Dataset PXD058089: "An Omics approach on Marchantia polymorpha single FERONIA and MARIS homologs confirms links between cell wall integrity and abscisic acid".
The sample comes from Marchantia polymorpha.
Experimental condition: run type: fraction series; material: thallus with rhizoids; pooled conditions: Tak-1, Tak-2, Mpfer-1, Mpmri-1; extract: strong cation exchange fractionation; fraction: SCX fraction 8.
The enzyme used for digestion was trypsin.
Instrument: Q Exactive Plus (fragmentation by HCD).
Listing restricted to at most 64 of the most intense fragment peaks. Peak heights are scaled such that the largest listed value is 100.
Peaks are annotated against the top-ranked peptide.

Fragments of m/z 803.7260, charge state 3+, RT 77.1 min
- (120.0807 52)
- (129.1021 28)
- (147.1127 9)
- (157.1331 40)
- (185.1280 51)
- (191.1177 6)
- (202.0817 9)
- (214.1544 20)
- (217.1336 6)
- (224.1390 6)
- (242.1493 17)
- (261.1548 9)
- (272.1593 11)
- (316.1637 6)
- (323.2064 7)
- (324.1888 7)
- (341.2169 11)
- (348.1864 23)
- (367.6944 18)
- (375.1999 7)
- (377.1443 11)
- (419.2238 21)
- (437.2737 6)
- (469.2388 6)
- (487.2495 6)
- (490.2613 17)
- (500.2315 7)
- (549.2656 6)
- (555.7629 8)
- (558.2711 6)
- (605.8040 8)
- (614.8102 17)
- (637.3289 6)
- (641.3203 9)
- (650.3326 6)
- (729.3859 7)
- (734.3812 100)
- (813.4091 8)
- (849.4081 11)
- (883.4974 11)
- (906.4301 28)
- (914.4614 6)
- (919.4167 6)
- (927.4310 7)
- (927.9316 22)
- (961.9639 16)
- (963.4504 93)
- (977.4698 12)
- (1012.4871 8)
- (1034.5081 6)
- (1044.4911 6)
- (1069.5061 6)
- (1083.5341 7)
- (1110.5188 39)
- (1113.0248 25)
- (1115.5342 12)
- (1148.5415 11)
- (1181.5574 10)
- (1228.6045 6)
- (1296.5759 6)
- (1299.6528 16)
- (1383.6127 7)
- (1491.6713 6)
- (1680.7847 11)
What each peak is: 147.1127 (y1 +K) | 261.1548 (y2 +N) | 348.1864 (y3 +S) | 419.2238 (y4 +A) | 490.2613 (y5 +A) | 637.3289 (y6 +F) | 734.3812 (y7 +P) | 367.6944 (y7++) | 849.4081 (y8 +D) | 906.4301 (y9 +G) | 963.4504 (y10 +G) | 1110.5188 (y11 +F) | 555.7629 (y11++) | 1181.5574 (y12 +A) | 1296.5759 (y13 +D) | 1383.6127 (y14 +S) | 1680.7847 (y17 +PSL) | 961.9639 (y20++ +GGK) | 1012.4871 (y21++ +T) | 1069.5061 (y22++ +N) | 1113.0248 (y23++ +S) | 1148.5415 (y24++ +A) | 185.1280 (b2 +IA) | 272.1593 (b3 +S) | 487.2495 (b5 +NT) | 729.3859 (b8 +GGK) | 1228.6045 (b13) | 614.8102 (b13++) | 1299.6528 (b14 +A) | 650.3326 (b14++) | 129.1021 (y1-H2O) | 469.2388 (b5-H2O) | 605.8040 (b13-H2O++) | 641.3203 (b14-H2O++) | 157.1331 (a2) | 202.0817 (internal-SN) | 316.1637 (internal-PFA) | 377.1443 (internal-FGGD) | 500.2315 (internal-PSLSD) | 120.0807 (F immonium)
ID: IASNTGGKPSLSDAFGGDPFAASNK
Certainty: firm
PTMs: none
Monoisotopic mass: 2408.1608 Da
Explained intensity: 79%
Bonds covered: 20 of 24